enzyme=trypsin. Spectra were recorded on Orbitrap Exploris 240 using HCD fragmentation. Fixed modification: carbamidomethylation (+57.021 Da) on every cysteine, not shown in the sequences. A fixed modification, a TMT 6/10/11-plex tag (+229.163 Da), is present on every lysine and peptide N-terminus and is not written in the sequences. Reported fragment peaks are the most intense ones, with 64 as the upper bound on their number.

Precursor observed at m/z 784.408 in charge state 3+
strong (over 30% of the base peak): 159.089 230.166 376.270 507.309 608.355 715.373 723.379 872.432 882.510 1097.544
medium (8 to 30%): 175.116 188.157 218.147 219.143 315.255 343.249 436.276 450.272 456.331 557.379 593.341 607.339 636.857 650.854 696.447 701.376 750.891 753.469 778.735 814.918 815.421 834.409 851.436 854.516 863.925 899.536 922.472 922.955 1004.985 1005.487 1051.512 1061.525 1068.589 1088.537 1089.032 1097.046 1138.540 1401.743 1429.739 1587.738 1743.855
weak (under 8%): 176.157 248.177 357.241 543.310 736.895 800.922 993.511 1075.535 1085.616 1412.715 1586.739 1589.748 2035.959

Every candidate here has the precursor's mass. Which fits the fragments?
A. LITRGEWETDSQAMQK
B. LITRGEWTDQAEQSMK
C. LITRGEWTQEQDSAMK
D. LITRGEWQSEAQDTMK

D

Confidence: 99%
Assigned peaks: 230.166 -> cleaved tag | 608.355 -> y3 | 723.379 -> y4 | 376.270 -> y1 | 872.432 -> b13 2+ | 882.510 -> b6-NH3 | 159.089 -> Imm-W | 715.373 -> b10 2+ | 507.309 -> y2 | 343.249 -> b1 | 922.472 -> y6 | 851.436 -> y5 | 753.469 -> b5-NH3 | 834.409 -> y5-NH3 | 778.735 -> prec-NH3 3+ | 1138.540 -> y8 | 607.339 -> b8 2+ | 1068.589 -> b7-NH3 | 815.421 -> b12 2+ iso1 | 315.255 -> a1 | 450.272 -> b6 2+ | 750.891 -> b11 2+ | 456.331 -> b2 | 814.918 -> b12 2+ | 1429.739 -> b10 | 1005.487 -> y15 2+ iso1 | 922.955 -> b14 2+ | 650.854 -> b9 2+ | 1401.743 -> a10 | 696.447 -> b4-NH3 | 1051.512 -> y7 | 899.536 -> b6 | 557.379 -> b3 | 1743.855 -> b13 | 1004.985 -> y15 2+ | 863.925 -> b13-NH3 2+ | 543.310 -> b7 2+ | 357.241 -> b4 2+ | 1085.616 -> b7 | 1412.715 -> b10-NH3